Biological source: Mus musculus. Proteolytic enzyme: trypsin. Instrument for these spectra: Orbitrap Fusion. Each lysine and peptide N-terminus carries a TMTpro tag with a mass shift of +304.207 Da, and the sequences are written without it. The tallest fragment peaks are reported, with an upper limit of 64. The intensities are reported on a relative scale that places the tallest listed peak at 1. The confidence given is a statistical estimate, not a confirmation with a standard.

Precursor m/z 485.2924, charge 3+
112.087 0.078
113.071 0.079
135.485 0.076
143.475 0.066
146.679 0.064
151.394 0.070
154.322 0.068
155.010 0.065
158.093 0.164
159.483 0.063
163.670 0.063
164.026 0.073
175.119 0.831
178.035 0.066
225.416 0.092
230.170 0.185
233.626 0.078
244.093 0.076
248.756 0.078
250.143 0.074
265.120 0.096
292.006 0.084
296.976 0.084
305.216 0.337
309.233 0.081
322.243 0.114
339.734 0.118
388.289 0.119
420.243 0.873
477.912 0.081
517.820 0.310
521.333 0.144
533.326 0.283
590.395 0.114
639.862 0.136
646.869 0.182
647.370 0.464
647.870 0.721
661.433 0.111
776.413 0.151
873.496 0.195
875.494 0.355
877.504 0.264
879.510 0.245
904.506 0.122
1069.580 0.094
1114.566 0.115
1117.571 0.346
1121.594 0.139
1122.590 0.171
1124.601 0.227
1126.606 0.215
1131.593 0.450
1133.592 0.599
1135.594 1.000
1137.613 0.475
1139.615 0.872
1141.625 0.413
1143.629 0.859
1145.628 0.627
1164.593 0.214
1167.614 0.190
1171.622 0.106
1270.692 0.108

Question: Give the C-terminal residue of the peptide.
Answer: Arginine, i.e. R.

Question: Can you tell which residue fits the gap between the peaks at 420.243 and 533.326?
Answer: Delta = 113.083; match: leucine or isoleucine (L/I) (residue mass 113.084).

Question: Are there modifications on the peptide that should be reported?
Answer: No.

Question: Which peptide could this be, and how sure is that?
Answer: DLNEAKR
Confidence: good

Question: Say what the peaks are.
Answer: 112.087: Imm-R-NH3, 158.093: y1-NH3, 175.119: y1, 305.216: tag ion, 339.734: y3++, 420.243: b1, 517.820: y6++, 533.326: b2, 590.395: y2-NH3, 647.370: b3, 661.433: y3-NH3, 776.413: b4